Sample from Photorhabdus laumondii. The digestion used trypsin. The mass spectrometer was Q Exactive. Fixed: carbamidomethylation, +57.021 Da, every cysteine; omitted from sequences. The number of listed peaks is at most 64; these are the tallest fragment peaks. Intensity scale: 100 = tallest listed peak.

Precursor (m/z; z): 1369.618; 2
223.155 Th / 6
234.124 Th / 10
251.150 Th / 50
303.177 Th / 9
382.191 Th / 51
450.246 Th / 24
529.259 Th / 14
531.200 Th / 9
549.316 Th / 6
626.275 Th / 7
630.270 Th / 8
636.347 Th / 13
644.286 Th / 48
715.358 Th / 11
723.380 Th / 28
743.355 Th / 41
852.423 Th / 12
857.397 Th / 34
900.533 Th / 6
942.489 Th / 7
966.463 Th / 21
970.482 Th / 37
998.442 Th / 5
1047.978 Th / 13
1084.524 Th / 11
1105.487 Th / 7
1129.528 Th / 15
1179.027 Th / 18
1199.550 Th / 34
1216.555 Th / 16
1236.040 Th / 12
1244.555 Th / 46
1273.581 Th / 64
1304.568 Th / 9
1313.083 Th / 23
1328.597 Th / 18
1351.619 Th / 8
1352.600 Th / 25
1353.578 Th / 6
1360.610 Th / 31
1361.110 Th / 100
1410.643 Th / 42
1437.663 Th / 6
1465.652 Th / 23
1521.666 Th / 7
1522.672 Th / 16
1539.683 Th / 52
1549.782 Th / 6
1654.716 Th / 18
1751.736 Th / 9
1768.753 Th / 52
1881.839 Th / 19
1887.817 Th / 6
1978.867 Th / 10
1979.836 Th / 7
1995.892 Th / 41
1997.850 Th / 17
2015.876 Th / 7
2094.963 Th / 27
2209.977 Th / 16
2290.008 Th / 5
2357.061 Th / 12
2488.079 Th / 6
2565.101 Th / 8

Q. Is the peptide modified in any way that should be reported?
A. None to report.

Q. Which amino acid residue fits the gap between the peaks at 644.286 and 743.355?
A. The spacing of 99.069 matches valine (V), whose residue mass is 99.068.

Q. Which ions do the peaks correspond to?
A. [(223.155, "a2"), (251.150, "b2"), (303.177, "y2"), (382.191, "b3"), (450.246, "y3"), (529.259, "b4"), (531.200, "internal HMFD"), (549.316, "y4"), (626.275, "b5-H2O"), (636.347, "y5"), (644.286, "b5"), (715.358, "a6"), (723.380, "y6"), (743.355, "b6"), (852.423, "y7"), (857.397, "b7"), (942.489, "a8"), (966.463, "y8"), (970.482, "b8"), (998.442, "y17++"), (1047.978, "y18++"), (1084.524, "b9"), (1105.487, "y19++"), (1129.528, "y9"), (1179.027, "y20++"), (1199.550, "b10"), (1216.555, "y10"), (1236.040, "y21-NH3++"), (1244.555, "y21++"), (1273.581, "y11"), (1304.568, "y22-NH3++"), (1313.083, "y22++"), (1328.597, "b11"), (1360.610, "precursor-H2O++"), (1361.110, "precursor-NH3++"), (1410.643, "y12"), (1437.663, "a12"), (1465.652, "b12"), (1521.666, "y13-H2O"), (1522.672, "b13"), (1539.683, "y13"), (1654.716, "y14"), (1751.736, "y15-NH3"), (1768.753, "y15"), (1881.839, "y16"), (1978.867, "y17-NH3"), (1995.892, "y17"), (1997.850, "b17-H2O"), (2094.963, "y18"), (2209.977, "y19"), (2357.061, "y20"), (2488.079, "y21")]

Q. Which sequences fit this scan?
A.
#1 IHMFDVNINDEHGSYNESSVFQR | very high

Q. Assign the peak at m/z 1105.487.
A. m/z 1105.487 represents y19++, namely the last 19 residues (DVNINDEHGSYNESSVFQR), charge 2+.

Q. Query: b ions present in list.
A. b2, b3, b4, b5, b6, b7, b8, b9, b10, b11, b12 and b13.

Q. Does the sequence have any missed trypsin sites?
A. There are none.